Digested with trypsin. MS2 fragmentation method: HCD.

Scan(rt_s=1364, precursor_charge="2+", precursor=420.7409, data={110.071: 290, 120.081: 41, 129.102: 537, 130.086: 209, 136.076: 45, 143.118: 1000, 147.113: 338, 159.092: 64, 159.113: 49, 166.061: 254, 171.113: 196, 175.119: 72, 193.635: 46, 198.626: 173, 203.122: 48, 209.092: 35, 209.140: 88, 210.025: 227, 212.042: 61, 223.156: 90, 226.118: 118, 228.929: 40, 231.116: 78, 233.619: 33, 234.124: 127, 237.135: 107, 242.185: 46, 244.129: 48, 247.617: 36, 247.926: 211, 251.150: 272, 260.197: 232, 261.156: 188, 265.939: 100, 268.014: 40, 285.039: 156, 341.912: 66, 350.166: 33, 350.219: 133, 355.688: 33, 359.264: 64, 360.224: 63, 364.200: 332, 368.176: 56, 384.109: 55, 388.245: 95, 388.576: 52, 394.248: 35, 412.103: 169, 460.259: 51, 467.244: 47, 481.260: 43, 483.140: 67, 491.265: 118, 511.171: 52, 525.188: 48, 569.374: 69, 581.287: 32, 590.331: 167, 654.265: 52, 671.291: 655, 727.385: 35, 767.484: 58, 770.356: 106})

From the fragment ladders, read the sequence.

The 2+ precursor at m/z 420.7409 corresponds to a neutral mass of 839.467 Da.

y series, C-terminal end first, starting from the mass of water plus a proton (19.018):
y1 147.113: +128.095 = K
y2 261.156: +114.043 = N
y3 360.224: +99.068 = V
y4 491.265: +131.041 = M
y5 590.331: +99.066 = V
y6 727.385: +137.054 = H
The last y ion falls 113.09 short of MH+, which corresponds to L/I

Beginning at a proton (1.007), read the b ions from the N-terminus:
b2 251.150: +250.143 = a gap that may be H + L/I (this step gives no order)
b3 350.219: +99.069 = V
b4 481.260: +131.041 = M
(MH+ - H2O) less the final b ion: 341.20 = a stretch that the mass alone does not identify

We match the spectrum to IHVMVNK, calculated mass 839.469 Da. The steps do not tell L from I, so the letters chosen there are not shown by the ladders.

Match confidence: secure, 99%
Ions assigned: 129.102 y1-H2O, 147.113 y1, 364.200 y6^2, 110.071 imm. H, 251.150 b2, 130.086 y1-NH3, 261.156 y2, 590.331 y5, 350.219 b3, 491.265 y4, 223.156 a2, 360.224 y3, 368.176 int(HVM), 244.129 y2-NH3, 467.244 int(HVMV), 481.260 b4, 727.385 y6, 355.688 y6-NH3^2